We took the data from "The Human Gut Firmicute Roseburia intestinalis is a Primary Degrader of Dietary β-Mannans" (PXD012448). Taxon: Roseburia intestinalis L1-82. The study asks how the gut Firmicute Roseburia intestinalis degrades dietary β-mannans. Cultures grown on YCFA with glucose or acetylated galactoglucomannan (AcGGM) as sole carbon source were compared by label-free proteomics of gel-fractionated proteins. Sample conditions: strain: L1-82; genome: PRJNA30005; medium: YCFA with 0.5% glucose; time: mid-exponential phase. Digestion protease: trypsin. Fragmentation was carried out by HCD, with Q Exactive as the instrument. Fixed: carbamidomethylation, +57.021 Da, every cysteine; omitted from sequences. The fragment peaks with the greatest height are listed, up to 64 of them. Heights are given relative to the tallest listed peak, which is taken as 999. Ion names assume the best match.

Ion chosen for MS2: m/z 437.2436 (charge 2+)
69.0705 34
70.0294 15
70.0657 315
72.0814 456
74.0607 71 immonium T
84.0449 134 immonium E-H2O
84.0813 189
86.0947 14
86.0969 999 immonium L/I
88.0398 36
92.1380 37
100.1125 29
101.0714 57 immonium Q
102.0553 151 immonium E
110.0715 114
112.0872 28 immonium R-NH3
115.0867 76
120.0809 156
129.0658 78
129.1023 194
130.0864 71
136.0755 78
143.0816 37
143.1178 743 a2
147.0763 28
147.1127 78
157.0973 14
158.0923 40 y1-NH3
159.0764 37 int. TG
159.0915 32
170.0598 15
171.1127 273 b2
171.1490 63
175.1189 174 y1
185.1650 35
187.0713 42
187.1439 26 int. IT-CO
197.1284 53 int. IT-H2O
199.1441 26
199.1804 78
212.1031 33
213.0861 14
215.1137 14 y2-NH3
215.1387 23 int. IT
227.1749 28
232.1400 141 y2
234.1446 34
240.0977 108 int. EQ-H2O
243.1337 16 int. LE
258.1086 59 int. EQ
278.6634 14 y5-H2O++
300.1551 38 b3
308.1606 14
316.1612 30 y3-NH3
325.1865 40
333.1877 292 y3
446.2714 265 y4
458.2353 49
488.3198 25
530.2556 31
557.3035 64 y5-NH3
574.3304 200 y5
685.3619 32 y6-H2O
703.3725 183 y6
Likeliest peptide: GLEQITGR
Match confidence: 99%
Other contenders: none
PTMs: none; Elemental formula: C36H64N12O13; Monoisotopic mass: 872.4716 Da; Precursor error: +1.2 ppm; Matched intensity: 62%; Backbone bonds with an ion: 6 of 7; Taxon: Roseburia intestinalis